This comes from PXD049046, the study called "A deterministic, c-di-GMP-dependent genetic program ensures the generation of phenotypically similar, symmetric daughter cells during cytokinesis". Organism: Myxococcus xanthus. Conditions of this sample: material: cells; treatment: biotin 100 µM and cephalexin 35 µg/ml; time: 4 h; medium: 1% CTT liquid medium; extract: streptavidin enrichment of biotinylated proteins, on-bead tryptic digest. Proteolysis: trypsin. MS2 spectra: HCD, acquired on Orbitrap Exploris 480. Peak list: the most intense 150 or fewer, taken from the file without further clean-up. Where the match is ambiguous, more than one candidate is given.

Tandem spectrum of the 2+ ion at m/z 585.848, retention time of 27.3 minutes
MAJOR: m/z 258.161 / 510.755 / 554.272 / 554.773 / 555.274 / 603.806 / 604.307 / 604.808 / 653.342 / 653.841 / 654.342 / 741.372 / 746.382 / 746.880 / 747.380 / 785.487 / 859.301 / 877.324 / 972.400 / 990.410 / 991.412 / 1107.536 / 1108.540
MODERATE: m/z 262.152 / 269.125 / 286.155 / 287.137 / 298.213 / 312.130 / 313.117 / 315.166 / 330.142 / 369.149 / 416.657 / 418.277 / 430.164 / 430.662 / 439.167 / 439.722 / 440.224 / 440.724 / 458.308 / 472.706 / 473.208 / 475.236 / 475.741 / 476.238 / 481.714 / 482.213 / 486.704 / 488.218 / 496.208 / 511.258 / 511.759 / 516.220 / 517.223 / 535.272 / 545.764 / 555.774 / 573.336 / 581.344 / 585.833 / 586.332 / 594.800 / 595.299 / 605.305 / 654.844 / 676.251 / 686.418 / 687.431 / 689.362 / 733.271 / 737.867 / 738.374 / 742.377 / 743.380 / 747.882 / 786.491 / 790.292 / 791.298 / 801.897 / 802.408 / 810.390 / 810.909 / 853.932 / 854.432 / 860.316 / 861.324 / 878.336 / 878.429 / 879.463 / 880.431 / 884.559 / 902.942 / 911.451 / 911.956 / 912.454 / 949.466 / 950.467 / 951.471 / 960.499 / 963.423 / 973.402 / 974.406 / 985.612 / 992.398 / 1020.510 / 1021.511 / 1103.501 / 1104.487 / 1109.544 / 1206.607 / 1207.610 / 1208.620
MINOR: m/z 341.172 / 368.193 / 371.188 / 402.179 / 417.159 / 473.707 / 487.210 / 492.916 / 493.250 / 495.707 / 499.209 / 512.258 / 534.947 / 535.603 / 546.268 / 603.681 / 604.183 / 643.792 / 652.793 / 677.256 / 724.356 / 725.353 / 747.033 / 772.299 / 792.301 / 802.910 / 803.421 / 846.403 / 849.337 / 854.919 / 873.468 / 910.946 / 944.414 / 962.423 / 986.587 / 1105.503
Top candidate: ANTVVLDVLAR (confidence 90%)
Formula: C51H91N15O16; Theoretical neutral mass: 1169.6768 Da; Intensity explained: 6%; Bond coverage: 6 of 10; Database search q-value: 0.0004; Precursor neutral mass: 1169.681 Da; Order not fixed by the main ion series: A1-N2, V8-R11
Assigned peaks: 458.308 = y4; 573.336 = y5; 686.418 = y6; 785.487 = y7; 884.559 = y8; 985.612 = y9; 287.137 = b3; 269.125 = b3-H2O; 368.193 = b4-H2O; 786.491 = y7 M+1